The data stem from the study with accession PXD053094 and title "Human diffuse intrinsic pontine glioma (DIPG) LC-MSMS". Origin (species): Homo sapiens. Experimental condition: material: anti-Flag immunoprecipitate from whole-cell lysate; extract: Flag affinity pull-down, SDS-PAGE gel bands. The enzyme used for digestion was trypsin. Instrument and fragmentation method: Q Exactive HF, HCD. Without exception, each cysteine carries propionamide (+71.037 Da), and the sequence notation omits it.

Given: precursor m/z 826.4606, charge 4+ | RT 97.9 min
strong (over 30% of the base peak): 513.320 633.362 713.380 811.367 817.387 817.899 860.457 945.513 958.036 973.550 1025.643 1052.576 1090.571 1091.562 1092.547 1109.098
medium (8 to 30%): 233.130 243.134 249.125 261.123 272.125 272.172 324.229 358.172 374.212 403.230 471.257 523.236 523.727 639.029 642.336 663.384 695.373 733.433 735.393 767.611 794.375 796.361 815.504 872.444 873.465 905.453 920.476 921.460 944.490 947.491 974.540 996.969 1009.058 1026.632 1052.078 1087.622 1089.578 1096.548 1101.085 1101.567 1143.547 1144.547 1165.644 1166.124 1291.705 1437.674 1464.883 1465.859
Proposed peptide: YPLLLMELLNSTPESHPDKVPLTNAVLAVK, 0.90
Modifications: none
Elemental formula: C151H248N36O44S
Calculated mass: 3301.7996 Da
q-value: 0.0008
Protein match: Dynamin-binding protein (DNMBP, Q6XZF7)
Location: 929-958
Taxon: Homo sapiens
Explained peaks: 233.130 is a2 | 261.123 is b2 | 324.229 is int. PLL | 374.212 is b3 | 513.320 is y10 2+ | 639.029 is y18 3+ | 815.504 is y8 | 860.457 is b7 | 958.036 is y18 2+ | 973.550 is b8 | 1025.643 is y10 | 1052.078 is y20 2+ | 1052.576 is y20 2+ isotope | 1109.098 is y21 2+ | 1165.644 is y22 2+ | 1464.883 is y14